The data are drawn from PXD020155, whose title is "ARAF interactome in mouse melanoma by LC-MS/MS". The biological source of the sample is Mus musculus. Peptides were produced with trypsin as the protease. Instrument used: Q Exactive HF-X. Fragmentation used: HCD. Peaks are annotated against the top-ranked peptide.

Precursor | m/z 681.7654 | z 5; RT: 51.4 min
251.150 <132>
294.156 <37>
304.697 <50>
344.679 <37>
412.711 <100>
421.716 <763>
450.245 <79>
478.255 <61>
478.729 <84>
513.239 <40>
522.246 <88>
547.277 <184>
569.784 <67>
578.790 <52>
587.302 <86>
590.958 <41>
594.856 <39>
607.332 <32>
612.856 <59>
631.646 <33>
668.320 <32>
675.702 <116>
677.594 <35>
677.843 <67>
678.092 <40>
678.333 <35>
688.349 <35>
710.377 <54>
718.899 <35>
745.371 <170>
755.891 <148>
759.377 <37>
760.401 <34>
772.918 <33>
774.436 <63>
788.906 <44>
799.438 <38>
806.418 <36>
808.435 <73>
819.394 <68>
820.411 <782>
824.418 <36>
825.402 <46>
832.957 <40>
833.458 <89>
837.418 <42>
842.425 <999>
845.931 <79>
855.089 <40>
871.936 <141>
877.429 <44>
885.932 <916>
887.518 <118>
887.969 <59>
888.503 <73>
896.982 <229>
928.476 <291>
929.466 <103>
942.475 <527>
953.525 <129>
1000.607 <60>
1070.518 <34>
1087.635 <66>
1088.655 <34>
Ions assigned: 760.401 = y14²⁺; 788.906 = y15²⁺; 845.931 = y16²⁺; 594.856 = b11²⁺; 772.918 = b15²⁺; 808.435 = b16²⁺; 837.418 = y16-NH3²⁺; 799.438 = b16-H2O²⁺
Sequence: KKPTPIQLNPAPDGSAVNGTSSAETNLEALQKK (prob. 60%)
Measured neutral mass: 3403.791 Da